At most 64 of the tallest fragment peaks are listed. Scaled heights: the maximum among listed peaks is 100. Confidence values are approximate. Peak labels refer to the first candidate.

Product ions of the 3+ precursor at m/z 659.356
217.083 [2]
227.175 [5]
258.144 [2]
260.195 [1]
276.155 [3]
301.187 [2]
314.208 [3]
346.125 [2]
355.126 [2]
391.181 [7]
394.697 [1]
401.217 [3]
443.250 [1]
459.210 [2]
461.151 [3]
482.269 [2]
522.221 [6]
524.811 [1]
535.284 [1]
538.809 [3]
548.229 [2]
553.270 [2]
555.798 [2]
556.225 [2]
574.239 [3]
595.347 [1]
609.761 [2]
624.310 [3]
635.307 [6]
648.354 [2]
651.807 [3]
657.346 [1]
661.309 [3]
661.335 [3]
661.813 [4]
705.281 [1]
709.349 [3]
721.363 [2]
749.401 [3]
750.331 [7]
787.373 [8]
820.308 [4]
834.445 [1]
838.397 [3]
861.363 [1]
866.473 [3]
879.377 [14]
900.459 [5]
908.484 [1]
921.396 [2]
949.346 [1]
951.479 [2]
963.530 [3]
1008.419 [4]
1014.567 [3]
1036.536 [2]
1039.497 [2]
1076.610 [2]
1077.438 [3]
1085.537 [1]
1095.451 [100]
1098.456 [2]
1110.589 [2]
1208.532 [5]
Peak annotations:
482.269 → b(9)++
522.221 → b(5)-NH3
538.809 → b(10)++
553.270 → y(4)
555.798 → y(9)++
595.347 → b(11)++
624.310 → y(5)
787.373 → y(6)
866.473 → b(8)
900.459 → y(7)
963.530 → b(9)
1076.610 → b(10)
1110.589 → y(9)
Sequence: GKEHSTILPLLYAQYSR, fairly confident
Elemental formula: C90H142N24O26; Theoretical neutral mass: 1975.0527 Da; Explained intensity: 15%; Bond coverage: 6 of 16; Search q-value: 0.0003; Precursor neutral mass: 1975.046 Da

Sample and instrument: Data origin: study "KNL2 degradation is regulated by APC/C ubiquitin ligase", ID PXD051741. This one is from Arabidopsis thaliana. Conditions of this sample: extract: IgG bead affinity purification, in-gel tryptic digest. Digestion: trypsin. Analysis was carried out on maXis.